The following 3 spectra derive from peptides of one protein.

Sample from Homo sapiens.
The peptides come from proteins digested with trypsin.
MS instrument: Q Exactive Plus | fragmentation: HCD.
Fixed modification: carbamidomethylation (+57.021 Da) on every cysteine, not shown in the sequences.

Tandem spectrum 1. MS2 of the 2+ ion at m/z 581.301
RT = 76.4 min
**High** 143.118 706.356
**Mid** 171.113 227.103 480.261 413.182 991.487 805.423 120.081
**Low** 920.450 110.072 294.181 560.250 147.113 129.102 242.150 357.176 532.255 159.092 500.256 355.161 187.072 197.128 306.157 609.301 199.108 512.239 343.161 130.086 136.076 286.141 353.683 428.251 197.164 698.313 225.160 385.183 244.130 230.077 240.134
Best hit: GIADVPEWFK [firm, 99%]
Identified fragments:
- 143.118: a2
- 706.356: y5
- 171.113: b2
- 227.103: PE internal
- 480.261: y3
- 413.182: PEW internal
- 991.487: y8
- 805.423: y6
- 120.081: imm(F)
- 920.450: y7
- 294.181: y2
- 560.250: PEWF internal
- 147.113: y1
- 129.102: y1-H2O
- 242.150: b3
- 357.176: b4
- 159.092: imm(W)
- 187.072: AD internal
- 197.128: VP internal
- 609.301: y4
- 199.108: PE-CO internal
- 130.086: y1-NH3
- 286.141: ADV internal
- 353.683: y5(2+)

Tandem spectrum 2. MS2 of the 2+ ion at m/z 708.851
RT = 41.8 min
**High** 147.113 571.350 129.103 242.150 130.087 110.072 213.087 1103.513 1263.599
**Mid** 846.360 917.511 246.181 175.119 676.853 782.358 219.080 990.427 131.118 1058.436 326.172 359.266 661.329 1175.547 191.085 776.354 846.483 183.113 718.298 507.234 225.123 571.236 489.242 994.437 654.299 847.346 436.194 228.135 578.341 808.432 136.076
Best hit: M[Oxidation]ASGHAFQPDLVK [firm, 99%]
Identified fragments:
- 147.113: y1
- 571.350: y5
- 129.103: y1-H2O
- 130.087: y1-NH3
- 110.072: imm(H)
- 213.087: PD internal
- 846.360: b8
- 917.511: y8
- 246.181: y2
- 676.853: prec-CH4SO(2+)
- 782.358: b8-CH4SO
- 219.080: b2
- 1058.436: b10
- 326.172: PDL internal
- 359.266: y3
- 191.085: a2
- 718.298: b7
- 507.234: b6-CH4SO
- 571.236: b6
- 994.437: b10-CH4SO
- 654.299: b7-CH4SO
- 436.194: b5-CH4SO

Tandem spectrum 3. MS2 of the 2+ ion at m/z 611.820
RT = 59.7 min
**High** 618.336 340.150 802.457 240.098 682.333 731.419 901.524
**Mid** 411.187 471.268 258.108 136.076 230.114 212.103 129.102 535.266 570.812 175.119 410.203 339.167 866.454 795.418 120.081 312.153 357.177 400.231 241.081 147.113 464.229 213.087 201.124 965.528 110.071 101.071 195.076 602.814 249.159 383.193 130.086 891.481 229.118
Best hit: QEVALFAAAM[Oxidation]R [firm, 99%]
Identified fragments:
- 618.336: y6-CH4SO
- 340.150: b3-NH3
- 802.457: y8-CH4SO
- 240.098: b2-H2O
- 682.333: y6
- 731.419: y7-CH4SO
- 901.524: y9-CH4SO
- 411.187: b4-NH3
- 471.268: y5-CH4SO
- 258.108: b2
- 230.114: a2
- 535.266: y5
- 175.119: y1
- 410.203: b4-H2O
- 339.167: b3-H2O
- 866.454: y8
- 795.418: y7
- 120.081: imm(F)
- 357.177: b3
- 400.231: y4-CH4SO
- 241.081: b2-NH3
- 464.229: y4
- 201.124: EV-CO internal
- 965.528: y9
- 101.071: a1
- 602.814: prec-H2O(2+)
- 229.118: EV internal

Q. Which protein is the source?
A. Acetoacetyl-CoA synthetase (AACS, Q86V21).

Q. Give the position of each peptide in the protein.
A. GIADVPEWFK (86-95), QEVALFAAAMR (136-146), MASGHAFQPDLVK (589-601).

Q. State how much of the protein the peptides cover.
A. Coverage by residue: 34 of 672 (5%).